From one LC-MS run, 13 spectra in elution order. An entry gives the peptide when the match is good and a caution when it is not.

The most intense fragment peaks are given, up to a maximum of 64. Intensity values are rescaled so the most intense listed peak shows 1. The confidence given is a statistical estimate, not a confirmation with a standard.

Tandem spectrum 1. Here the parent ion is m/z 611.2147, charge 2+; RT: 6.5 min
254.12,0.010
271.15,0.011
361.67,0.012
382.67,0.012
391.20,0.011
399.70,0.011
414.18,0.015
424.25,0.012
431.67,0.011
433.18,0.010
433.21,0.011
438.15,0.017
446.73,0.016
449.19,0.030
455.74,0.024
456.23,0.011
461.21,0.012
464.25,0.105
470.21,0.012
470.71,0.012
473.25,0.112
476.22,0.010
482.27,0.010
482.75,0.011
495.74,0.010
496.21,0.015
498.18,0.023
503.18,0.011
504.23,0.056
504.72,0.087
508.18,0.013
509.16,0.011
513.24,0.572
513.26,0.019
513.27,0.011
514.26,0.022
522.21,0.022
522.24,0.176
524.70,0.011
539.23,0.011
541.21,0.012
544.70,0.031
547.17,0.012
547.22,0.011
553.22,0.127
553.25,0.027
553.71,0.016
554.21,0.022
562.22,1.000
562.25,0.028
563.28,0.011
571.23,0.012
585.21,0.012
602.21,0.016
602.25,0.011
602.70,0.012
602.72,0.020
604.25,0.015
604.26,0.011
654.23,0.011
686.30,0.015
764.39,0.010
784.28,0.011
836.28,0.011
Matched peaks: 562.22 (precursor-H3PO4++); 438.15 (b3); 602.21 (precursor-H2O++); 585.21 (b4); 602.70 (precursor-NH3++); 470.21 (y3); 654.23 (b5-H3PO4); 539.23 (y4-H3PO4); 271.15 (b2); 254.12 (b2-NH3)
Plausible peptides:
* NRS[+79.9663]FS[+79.9663]RS[+79.9663]K [tentative]

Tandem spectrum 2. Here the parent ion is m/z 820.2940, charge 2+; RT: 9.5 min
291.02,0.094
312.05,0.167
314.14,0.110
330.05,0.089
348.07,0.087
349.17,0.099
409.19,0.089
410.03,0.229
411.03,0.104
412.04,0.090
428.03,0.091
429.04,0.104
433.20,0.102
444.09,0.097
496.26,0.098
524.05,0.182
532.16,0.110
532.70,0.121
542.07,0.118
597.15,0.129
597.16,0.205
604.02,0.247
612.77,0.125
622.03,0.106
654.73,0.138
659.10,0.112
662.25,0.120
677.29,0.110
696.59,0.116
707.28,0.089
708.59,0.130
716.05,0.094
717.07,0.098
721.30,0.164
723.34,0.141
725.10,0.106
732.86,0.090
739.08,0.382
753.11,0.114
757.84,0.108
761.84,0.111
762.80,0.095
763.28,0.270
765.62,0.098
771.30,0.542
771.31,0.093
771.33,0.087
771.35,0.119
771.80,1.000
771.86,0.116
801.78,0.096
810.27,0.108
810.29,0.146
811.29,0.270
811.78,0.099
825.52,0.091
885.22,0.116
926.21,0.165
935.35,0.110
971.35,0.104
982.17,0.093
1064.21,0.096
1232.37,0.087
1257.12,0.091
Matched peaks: 771.30 (precursor-H3PO4++); 811.29 (precursor-H2O++); 721.30 (y6); 654.73 (b11-H3PO4++); 612.77 (y10-H3PO4++); 532.70 (b9-H3PO4++); 935.35 (b8-H3PO4); 349.17 (y3); 811.78 (precursor-NH3++)
Plausible peptides:
* DSDRYS[+79.9663]DNEEDSK [tentative]
* DS[+79.9663]DRYSDNEEDSK [speculative]
Same sequence; the site is what is uncertain.

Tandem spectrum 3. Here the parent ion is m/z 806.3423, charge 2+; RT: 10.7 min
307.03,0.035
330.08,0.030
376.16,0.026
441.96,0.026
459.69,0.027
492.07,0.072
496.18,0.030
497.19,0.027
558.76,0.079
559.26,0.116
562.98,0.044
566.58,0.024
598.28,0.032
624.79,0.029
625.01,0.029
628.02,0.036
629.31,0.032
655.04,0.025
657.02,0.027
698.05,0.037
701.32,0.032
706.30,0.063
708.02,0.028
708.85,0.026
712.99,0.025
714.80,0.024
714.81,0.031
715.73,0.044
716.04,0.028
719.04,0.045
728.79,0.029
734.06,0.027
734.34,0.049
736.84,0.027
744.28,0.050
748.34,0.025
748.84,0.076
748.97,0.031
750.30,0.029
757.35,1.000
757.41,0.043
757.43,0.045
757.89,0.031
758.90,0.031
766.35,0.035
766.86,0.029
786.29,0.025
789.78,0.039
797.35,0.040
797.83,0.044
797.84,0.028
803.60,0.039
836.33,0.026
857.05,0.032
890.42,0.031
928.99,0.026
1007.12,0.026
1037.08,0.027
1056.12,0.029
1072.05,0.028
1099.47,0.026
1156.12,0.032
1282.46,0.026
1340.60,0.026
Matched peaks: no ion series assigned
Plausible peptides: no reliable match

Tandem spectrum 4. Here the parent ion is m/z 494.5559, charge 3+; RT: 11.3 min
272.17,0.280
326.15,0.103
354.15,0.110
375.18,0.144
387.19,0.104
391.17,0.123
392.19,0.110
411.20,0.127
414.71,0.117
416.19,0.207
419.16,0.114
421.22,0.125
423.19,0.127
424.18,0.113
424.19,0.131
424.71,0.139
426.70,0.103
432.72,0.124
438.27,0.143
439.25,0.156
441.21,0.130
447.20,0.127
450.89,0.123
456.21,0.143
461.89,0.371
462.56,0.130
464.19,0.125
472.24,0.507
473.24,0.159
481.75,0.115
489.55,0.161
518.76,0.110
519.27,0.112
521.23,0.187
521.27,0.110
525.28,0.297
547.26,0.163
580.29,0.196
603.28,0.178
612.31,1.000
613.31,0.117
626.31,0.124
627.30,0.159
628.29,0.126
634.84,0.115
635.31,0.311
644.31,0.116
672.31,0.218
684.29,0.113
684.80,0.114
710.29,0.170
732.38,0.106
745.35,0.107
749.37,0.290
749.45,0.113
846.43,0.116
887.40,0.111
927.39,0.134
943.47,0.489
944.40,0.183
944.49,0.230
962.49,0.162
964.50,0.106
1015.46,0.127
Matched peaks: 612.31 (y6-H3PO4); 472.24 (y9-H3PO4++); 943.47 (y9-H3PO4); 461.89 (precursor-H3PO4+++); 525.28 (y5-H3PO4); 749.37 (y7-H3PO4); 272.17 (y2); 521.23 (y9++); 944.40 (y8); 710.29 (y6); 375.18 (y7-H3PO4++); 441.21 (b4); 464.19 (y8-NH3++); 684.80 (y12-NH3++ M+1); 684.29 (y12-NH3++); 424.18 (y7++)
Plausible peptides:
* PQSQPPHSSPS[+79.9663]PR [fair]
* PQSQPPHSS[+79.9663]PSPR [speculative]
Same sequence; the site is what is uncertain.

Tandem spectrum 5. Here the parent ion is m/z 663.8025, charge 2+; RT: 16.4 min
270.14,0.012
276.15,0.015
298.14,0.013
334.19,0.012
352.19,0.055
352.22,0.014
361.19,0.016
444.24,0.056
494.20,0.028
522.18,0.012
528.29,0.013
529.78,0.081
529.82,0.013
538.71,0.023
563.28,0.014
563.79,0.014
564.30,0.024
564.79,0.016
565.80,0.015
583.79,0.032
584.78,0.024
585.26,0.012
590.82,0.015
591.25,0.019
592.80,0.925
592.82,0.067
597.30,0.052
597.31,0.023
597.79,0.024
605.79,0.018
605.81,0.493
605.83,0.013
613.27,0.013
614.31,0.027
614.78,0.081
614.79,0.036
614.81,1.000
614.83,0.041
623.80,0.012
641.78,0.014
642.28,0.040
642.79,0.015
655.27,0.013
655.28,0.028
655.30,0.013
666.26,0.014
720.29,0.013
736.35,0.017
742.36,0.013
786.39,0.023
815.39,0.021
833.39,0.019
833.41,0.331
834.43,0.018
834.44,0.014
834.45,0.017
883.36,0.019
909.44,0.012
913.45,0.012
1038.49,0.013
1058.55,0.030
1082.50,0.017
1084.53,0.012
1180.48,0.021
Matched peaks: 614.81 (precursor-H3PO4++); 833.41 (y7); 529.78 (y9++); 444.24 (y4); 1058.55 (y9); 655.28 (precursor-NH3++); 494.20 (b4); 1180.48 (b10); 815.39 (y7-H2O); 591.25 (b5); 883.36 (b7); 736.35 (y6); 1082.50 (b10-H3PO4); 276.15 (y2); 298.14 (internal PAE); 720.29 (b6); 613.27 (y10++)
Plausible peptides:
* TS[+79.9663]PKPEYPAEK [firm]
Share of listed intensity explained: 42%; Cleavages seen: 8 of 10

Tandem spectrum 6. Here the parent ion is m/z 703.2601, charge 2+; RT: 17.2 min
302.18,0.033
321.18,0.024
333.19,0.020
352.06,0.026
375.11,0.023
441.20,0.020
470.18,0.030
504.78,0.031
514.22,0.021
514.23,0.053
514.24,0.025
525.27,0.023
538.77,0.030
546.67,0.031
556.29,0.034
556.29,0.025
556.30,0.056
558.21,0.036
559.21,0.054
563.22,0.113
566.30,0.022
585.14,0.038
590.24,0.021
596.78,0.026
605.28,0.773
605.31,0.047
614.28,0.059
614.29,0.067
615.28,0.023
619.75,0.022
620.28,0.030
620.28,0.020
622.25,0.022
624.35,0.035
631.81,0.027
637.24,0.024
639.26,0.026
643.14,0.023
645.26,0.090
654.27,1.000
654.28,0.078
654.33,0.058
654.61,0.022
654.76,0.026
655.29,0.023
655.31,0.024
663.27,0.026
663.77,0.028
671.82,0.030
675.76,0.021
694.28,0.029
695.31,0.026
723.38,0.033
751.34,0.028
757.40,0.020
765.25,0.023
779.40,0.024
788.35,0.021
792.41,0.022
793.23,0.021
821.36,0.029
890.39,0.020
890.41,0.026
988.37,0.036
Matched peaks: 654.27 (precursor-H3PO4++); 563.22 (y9++); 514.23 (y9-H3PO4++); 585.14 (b4); 558.21 (b5-H3PO4); 988.37 (y8); 723.38 (y7-H3PO4); 821.36 (y7); 619.75 (y10++); 793.23 (b6); 333.19 (y3); 890.39 (y8-H3PO4)
Plausible peptides:
* S[+79.9663]LHS[+79.9663]AHS[+79.9663]LASR [fair]

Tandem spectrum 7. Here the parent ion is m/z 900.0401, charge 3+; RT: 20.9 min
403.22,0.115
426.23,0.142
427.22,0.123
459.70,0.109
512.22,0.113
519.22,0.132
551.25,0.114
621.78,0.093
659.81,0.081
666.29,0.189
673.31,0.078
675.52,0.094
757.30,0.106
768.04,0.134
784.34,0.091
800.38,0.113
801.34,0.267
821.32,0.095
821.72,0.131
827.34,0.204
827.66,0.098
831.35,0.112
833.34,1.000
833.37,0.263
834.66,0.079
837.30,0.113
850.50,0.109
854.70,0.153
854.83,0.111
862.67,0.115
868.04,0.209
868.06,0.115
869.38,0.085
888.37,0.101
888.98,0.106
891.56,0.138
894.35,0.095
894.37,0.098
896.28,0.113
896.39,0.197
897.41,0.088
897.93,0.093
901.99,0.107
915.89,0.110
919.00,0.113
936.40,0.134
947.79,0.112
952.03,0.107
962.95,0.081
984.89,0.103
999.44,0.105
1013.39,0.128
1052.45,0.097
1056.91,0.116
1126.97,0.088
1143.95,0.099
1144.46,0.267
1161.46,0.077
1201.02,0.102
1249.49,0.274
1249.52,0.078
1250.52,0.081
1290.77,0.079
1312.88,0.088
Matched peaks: 1249.49 (y25++); 1144.46 (y23++ M+1); 519.22 (y11-H3PO4++); 1013.39 (y20++); 1056.91 (y21++); 831.35 (y9); 854.83 (y17++); 984.89 (y19++); 1143.95 (y23++); 894.35 (precursor-NH3+++); 673.31 (b7)
Plausible peptides:
* SIPNSSSGPYGSQDSVHS[+79.9663]SPEDGGGGR [tentative]
* SIPNSSSGPYGSQDSVHSS[+79.9663]PEDGGGGR [speculative]
* SIPNSSSGPY[+79.9663]GSQDSVHSSPEDGGGGR [speculative]
Same sequence; the site is what is uncertain.

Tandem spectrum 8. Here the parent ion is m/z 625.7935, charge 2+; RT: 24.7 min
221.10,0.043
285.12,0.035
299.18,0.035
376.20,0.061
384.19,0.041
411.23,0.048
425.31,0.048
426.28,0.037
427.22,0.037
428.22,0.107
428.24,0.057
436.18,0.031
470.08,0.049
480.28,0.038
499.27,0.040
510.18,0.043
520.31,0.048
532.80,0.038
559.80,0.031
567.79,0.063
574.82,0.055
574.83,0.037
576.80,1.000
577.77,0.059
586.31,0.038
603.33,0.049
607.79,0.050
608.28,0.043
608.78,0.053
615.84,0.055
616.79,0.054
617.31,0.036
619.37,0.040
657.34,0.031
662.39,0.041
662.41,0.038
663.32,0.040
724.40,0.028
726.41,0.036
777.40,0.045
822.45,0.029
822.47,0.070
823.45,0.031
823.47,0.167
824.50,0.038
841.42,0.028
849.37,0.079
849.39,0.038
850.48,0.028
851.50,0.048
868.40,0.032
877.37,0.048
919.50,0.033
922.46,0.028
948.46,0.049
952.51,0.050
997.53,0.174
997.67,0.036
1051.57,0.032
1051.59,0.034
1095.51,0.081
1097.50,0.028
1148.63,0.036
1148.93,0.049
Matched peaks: 576.80 (precursor-H3PO4++); 997.53 (b9-H3PO4); 1095.51 (b9); 616.79 (precursor-H2O++); 948.46 (b8-H2O); 384.19 (y3); 499.27 (b9-H3PO4++); 849.39 (b7-H2O); 285.12 (y2)
Plausible peptides:
* LRLS[+79.9663]TDTVEH [speculative]
* LRLST[+79.9663]DTVEH [speculative]
Same sequence; the site is what is uncertain.

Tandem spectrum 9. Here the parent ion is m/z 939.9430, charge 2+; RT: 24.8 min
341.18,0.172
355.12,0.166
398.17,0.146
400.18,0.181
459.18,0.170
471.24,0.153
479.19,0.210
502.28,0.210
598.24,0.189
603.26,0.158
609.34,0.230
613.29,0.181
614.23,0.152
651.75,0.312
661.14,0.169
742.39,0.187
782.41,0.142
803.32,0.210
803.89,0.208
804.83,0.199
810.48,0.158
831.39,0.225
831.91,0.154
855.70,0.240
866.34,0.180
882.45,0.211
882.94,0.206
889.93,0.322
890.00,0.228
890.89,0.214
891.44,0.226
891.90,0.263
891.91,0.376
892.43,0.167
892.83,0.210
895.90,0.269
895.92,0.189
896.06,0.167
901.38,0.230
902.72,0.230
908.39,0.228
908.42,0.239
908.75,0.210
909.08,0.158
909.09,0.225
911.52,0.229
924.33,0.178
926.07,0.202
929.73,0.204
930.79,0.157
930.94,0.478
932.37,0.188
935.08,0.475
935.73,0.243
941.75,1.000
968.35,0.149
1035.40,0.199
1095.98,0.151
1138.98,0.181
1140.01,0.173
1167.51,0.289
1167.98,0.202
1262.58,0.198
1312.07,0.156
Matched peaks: 930.94 (precursor-H2O++); 911.52 (b9); 603.26 (y6); 810.48 (b8); 968.35 (y9)
Plausible peptides:
* KPVTVSPTTPTS[+79.9663]PTEGEA [speculative]
* KPVTVSPTTPT[+79.9663]SPTEGEA [speculative]
Same sequence; the site is what is uncertain.

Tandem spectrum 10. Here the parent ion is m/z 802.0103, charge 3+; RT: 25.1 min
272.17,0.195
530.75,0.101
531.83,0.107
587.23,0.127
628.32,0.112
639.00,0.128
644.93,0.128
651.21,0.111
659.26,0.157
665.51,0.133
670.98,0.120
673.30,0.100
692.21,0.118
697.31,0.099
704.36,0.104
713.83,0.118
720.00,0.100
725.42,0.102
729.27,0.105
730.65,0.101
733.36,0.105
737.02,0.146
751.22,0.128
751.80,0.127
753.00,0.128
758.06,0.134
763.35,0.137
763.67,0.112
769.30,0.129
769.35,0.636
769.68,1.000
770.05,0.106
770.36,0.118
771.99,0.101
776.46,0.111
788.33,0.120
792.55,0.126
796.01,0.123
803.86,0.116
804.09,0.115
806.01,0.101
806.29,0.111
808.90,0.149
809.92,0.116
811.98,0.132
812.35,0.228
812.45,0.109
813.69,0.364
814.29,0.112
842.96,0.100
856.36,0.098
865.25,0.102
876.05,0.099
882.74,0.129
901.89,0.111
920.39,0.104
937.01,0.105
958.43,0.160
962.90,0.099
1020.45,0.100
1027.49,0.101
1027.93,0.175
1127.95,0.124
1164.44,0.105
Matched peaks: no ion series assigned
Plausible peptides: no reliable match

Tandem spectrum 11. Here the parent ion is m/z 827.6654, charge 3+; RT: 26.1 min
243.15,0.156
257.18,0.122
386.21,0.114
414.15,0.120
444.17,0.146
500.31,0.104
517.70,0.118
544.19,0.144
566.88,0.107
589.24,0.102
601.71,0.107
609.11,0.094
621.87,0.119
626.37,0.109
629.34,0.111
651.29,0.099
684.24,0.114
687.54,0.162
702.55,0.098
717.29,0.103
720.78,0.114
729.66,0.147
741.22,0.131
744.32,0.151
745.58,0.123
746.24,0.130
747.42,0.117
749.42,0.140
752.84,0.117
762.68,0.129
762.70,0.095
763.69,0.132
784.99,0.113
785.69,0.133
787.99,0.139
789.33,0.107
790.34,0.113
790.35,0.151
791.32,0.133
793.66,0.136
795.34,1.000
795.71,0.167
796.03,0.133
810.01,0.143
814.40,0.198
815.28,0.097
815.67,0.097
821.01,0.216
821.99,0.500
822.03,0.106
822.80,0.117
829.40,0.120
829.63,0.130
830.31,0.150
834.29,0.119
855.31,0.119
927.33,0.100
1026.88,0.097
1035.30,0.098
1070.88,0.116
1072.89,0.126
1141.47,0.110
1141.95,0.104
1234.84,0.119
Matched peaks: 814.40 (y7); 544.19 (b10++); 386.21 (y3); 684.24 (b6); 601.71 (b11++)
Plausible peptides:
* GRSS[+79.9663]ESSC[+57.0215]GVDGDYEDAELNPR with an M+1 precursor [speculative]
* GRS[+79.9663]SESSC[+57.0215]GVDGDYEDAELNPR with an M+1 precursor [speculative]
* GRSSES[+79.9663]SC[+57.0215]GVDGDYEDAELNPR with an M+1 precursor [speculative]
* GRSSESS[+79.9663]C[+57.0215]GVDGDYEDAELNPR with an M+1 precursor [speculative]
Same sequence; the site is what is uncertain.

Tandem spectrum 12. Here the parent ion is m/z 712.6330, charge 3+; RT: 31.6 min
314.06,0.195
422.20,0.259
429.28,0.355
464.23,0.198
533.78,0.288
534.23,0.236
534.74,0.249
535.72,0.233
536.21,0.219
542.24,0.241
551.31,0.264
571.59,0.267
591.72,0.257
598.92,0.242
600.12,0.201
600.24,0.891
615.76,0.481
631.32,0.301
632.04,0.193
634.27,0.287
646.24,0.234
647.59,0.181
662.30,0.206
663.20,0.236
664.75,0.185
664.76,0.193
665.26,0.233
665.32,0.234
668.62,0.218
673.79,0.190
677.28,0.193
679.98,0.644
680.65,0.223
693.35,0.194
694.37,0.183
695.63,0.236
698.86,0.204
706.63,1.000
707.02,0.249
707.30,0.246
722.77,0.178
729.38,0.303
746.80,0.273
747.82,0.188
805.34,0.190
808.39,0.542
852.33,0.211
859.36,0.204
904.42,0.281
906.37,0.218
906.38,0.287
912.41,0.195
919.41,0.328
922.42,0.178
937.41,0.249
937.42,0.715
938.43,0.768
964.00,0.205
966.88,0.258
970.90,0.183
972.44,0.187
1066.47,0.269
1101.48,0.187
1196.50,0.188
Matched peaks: 706.63 (precursor-H2O+++); 600.24 (b9++); 938.43 (y8 M+1); 937.42 (y8); 679.98 (precursor-H3PO4+++); 808.39 (y7); 615.76 (b10-H3PO4++); 919.41 (y8-H2O); 1066.47 (y9); 422.20 (b7-H3PO4++); 966.88 (b15++); 591.72 (b9-NH3++); 535.72 (b8++); 665.26 (b10++ M+1); 693.35 (y6); 664.76 (b10++); 972.44 (b8-H3PO4); 1101.48 (b9-H3PO4)
Plausible peptides:
* PYRIES[+79.9663]DEEEDFENVGK [fair]
* PY[+79.9663]RIESDEEEDFENVGK [speculative]
Same sequence; the site is what is uncertain.

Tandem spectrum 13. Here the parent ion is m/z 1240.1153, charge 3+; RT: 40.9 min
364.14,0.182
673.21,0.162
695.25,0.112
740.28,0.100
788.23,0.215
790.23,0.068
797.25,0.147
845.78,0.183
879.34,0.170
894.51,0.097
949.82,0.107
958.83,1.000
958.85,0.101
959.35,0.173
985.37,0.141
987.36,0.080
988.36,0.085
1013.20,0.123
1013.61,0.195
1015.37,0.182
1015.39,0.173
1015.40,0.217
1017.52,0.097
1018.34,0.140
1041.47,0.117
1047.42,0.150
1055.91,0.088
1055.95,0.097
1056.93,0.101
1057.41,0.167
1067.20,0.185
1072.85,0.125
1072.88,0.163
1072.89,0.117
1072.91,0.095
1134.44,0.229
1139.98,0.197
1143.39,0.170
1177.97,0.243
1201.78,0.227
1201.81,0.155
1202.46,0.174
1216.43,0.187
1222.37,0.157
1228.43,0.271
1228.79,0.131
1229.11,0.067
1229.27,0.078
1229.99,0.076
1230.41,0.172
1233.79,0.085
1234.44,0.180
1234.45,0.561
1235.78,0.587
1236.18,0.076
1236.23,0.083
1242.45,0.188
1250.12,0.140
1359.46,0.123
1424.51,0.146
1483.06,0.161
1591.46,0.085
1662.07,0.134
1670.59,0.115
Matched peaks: 958.83 (y17++); 788.23 (y6); 845.78 (y15++); 1015.37 (y18++); 1230.41 (b11); 673.21 (y5); 1424.51 (y26++); 1359.46 (b12); 1072.89 (y19++); 949.82 (y17-H2O++)
Plausible peptides:
* FSEMM[+15.9949]NNMGGDEDVDLPEVDGADDDSQDS[+79.9663]DDEK with an M+1 precursor [speculative]
* FSEM[+15.9949]MNNMGGDEDVDLPEVDGADDDSQDS[+79.9663]DDEK with an M+1 precursor [speculative]
* FSEMMNNM[+15.9949]GGDEDVDLPEVDGADDDSQDS[+79.9663]DDEK with an M+1 precursor [speculative]
Same sequence; the site is what is uncertain.

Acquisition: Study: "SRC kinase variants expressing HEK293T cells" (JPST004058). Sample species: Homo sapiens. Experimental condition: strain: HEK293T; material: cell lysate; extract: TiO2 phosphopeptide enrichment. Protease for the digest: trypsin.